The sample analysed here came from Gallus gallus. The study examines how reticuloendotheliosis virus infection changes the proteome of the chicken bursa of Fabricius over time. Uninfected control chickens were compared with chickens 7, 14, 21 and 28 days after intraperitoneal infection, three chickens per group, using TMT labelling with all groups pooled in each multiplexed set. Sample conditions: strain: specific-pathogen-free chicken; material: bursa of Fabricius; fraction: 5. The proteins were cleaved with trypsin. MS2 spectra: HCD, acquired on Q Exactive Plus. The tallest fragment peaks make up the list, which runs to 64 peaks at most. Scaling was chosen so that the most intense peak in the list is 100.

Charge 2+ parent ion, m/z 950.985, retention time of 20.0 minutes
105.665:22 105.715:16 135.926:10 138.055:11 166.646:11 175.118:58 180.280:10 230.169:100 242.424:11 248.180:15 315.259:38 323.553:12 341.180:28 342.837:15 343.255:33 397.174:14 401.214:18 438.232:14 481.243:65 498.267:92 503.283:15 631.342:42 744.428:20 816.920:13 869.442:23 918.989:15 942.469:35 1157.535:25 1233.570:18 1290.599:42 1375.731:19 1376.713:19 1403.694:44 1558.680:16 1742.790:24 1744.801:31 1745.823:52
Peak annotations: y1 +R 175.12 | y3 +PE 401.21 | y4 +P 498.27 | y9 869.44 | y11 +C[Carbamidomethyl]Q 1157.54 | b1 +[TMT6plex]-L 343.26 | b2 +C[Carbamidomethyl] 503.28 | b3 +Q 631.34 | b4 +L 744.43 | b9 1233.57 | b10 +G 1290.60 | b11 +I 1403.69 | y4-NH3 481.24 | a1 315.26 | precursor-NH3^2 942.47 | intact tag 230.17
First choice: [TMT6plex]-LC[Carbamidomethyl]QLC[Carbamidomethyl]QGSGGIPPER, 99%
Calculated mass: 1899.9498 Da
Matched intensity: 64%
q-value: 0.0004
Source protein: Ovotransferrin (TF, A0A8V0ZZF1)
Residues: 514-528
Species: Gallus gallus
Measured neutral mass: 1899.955 Da